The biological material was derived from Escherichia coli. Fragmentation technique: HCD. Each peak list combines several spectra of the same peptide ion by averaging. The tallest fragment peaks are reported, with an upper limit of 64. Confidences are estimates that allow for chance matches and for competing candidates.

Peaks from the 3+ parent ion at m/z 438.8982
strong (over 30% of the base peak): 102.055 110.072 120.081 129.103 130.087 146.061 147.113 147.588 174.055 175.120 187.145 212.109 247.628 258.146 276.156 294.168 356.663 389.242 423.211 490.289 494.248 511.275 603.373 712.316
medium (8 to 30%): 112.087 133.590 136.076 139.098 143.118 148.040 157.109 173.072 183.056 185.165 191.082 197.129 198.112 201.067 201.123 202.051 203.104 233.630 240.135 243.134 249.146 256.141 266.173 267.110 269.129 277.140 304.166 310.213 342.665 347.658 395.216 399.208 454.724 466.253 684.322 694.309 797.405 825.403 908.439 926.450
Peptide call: RHEAW[Dioxidation]ITLEK (prob. 0.99)
Mods: dioxidation on W5; Calculated mass: 1313.6728 Da; From protein: Small ribosomal subunit protein bS1 (rpsA, P0AG67); Taxon: Escherichia coli
What each peak is: 102.055 immonium E | 110.072 immonium H | 112.087 immonium R-NH3 | 129.103 y1-H2O | 130.087 y1-NH3 | 147.113 y1 | 147.588 b2^2+ | 203.104 b3-H2O^2+ | 212.109 b3^2+ | 243.134 int. LE | 247.628 b4^2+ | 258.146 y2-H2O | 266.173 a2 | 267.110 int. HE | 276.156 y2 | 277.140 b2-NH3 | 294.168 b2 | 347.658 b5-H2O^2+ | 356.663 b5^2+ | 389.242 y3 | 395.216 a3 | 423.211 b3 | 454.724 b7-H2O^2+ | 466.253 a4 | 490.289 y4 | 494.248 b4 | 603.373 y5 | 684.322 a5 | 694.309 b5-H2O | 712.316 b5 | 797.405 a6 | 825.403 b6 | 908.439 b7-H2O | 926.450 b7